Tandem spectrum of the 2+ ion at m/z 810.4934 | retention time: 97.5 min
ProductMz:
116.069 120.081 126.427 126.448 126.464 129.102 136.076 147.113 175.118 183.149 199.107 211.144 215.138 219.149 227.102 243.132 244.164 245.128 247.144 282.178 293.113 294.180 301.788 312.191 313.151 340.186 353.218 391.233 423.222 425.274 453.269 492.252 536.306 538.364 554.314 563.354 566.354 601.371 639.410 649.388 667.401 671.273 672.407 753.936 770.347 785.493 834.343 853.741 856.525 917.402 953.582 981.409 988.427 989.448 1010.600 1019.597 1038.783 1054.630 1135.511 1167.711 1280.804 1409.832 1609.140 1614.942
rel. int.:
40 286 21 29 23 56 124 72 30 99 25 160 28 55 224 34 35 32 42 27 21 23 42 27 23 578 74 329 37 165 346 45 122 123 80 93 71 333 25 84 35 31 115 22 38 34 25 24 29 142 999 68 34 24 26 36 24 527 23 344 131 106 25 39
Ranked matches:
  LPELLTPALAPLPFK: almost certain, 99%
Chemical formula: C80H130N16O19
Precursor mass error: +1.5 ppm
Share of listed intensity explained: 80%
Species: Sordaria macrospora
Neutral mass: 1618.972 Da
Order not shown by the fragments: L1-P2, P11-L12
Fragment assignments: y1 = 147.113 | y2 = 294.180 | y3 = 391.233 | y5 = 601.371 | y6 = 672.407 | y7 = 785.493 | y8 = 856.525 | y9 = 953.582 | y10 = 1054.630 | y11 = 1167.711 | y12 = 1280.804 | y13 = 1409.832 | b2 = 211.144 | b3 = 340.186 | b4 = 453.269 | b5 = 566.354 | b6 = 667.401 | y1-H2O = 129.102 | b6-H2O = 649.388 | a2 = 183.149 | a3 = 312.191 | a4 = 425.274 | a6 = 639.410 | internal-TP = 199.107 | internal-LT = 215.138 | internal-PE = 227.102 | internal-EL = 243.132 | internal-PF = 245.128 | internal-PAL = 282.178 | internal-PALA = 353.218 | internal-PELLT = 554.314 | internal-PALAPL = 563.354 | F immonium = 120.081

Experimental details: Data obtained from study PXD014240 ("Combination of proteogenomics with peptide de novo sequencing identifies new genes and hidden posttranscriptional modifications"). The sample was taken from Sordaria macrospora. Protease used: trypsin.